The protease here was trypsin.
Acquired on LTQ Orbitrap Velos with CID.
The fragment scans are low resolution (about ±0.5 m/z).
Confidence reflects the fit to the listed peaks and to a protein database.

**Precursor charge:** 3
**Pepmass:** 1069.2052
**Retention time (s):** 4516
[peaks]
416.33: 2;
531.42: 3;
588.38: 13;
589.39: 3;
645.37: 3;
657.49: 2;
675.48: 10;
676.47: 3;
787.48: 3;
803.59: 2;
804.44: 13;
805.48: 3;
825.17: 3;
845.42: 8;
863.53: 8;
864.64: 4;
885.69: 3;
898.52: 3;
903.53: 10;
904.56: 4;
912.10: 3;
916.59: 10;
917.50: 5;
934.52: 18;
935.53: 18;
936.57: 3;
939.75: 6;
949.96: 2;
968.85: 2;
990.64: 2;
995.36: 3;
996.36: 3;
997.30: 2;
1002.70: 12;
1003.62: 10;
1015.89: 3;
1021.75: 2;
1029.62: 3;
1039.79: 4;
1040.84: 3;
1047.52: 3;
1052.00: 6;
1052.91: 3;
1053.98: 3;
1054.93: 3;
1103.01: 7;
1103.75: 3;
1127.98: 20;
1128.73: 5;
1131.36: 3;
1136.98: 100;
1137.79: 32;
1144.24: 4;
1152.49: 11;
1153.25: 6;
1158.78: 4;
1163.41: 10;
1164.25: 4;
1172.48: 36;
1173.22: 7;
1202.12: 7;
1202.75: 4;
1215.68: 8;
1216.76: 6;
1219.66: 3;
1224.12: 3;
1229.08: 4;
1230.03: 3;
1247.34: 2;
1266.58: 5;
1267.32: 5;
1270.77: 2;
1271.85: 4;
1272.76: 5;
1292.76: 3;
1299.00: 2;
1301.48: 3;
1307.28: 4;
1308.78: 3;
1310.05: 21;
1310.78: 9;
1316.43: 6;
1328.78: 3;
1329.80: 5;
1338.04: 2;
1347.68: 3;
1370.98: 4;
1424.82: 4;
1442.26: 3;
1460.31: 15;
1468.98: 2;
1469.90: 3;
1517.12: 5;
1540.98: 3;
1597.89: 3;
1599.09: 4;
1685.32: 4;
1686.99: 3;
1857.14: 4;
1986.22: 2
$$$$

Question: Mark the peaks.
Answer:
* 416.33 = y4
* 531.42 = y5
* 588.38 = y6
* 589.39 = y6 13C
* 645.37 = b6-H2O
* 657.49 = y7-H2O
* 675.48 = y7
* 676.47 = y7 13C
* 804.44 = y8
* 805.48 = y8 13C
* 845.42 = b8-H2O
* 863.53 = b8
* 864.64 = b8 13C
* 903.53 = y9
* 904.56 = y9 13C
* 916.59 = b9-H2O
* 917.50 = b9-H2O 13C
* 934.52 = b9
* 1002.70 = y10
* 1003.62 = y10 13C
* 1127.98 = y23-H2O 2+ or y23-NH3 2+
* 1136.98 = y23 2+
* 1152.49 = b23 2+
* 1158.78 = y12
* 1163.41 = y24-H2O 2+
* 1172.48 = y24 2+
* 1215.68 = y13
* 1216.76 = y13 13C
* 1308.78 = b12
* 1310.05 = b26 2+
* 1310.78 = y14-H2O
* 1328.78 = y14
* 1347.68 = b13-H2O

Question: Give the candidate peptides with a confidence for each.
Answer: DEAFLSSLAPNYGGNLDIIGGVVVESGDGALR, probability 99%

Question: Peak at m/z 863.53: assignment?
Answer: For m/z 863.53, the assignment is b8: the first 8 residues (DEAFLSSL), charge 1+.

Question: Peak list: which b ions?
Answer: b8, b9, b12, b23 and b26.